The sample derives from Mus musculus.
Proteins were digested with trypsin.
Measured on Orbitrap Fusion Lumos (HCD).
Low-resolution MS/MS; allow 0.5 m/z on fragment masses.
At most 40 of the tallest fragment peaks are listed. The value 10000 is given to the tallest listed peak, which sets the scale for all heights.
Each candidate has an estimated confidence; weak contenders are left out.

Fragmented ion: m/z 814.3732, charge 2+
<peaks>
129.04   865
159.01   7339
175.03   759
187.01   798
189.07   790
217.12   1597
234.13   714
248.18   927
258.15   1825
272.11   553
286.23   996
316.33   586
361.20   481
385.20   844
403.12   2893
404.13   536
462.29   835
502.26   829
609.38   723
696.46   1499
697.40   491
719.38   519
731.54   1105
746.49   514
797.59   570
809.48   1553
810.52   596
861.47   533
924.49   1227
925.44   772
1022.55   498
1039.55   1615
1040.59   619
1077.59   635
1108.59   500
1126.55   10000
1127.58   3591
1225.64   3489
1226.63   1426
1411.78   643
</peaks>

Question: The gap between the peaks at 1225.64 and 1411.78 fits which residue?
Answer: The distance between the peaks is 186.14, which fits the residue mass of tryptophan (W), 186.08.

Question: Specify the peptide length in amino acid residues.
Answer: 13 residues in total.

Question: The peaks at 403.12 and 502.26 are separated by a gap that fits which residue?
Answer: A difference of 99.14 is observed; it matches valine (V), residue mass 99.07.

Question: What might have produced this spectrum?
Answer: SEWVSDDISFTWR
Estimated probability: 0.99

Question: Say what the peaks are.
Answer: 159.01 is W immonium, 175.03 is y1, 189.07 is a2, 217.12 is b2, 361.20 is y2, 385.20 is b3-H2O, 403.12 is b3, 404.13 is b3 isotope, 462.29 is y3, 502.26 is b4, 609.38 is y4, 696.46 is y5, 809.48 is y6, 810.52 is y6 isotope, 924.49 is y7, 925.44 is y7 isotope, 1022.55 is y8-NH3, 1039.55 is y8, 1040.59 is y8 isotope, 1108.59 is y9-H2O, 1126.55 is y9, 1127.58 is y9 isotope, 1225.64 is y10, 1226.63 is y10 isotope, 1411.78 is y11

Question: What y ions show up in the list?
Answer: y1, y2, y3, y4, y5, y6, y7, y8, y9, y10 and y11.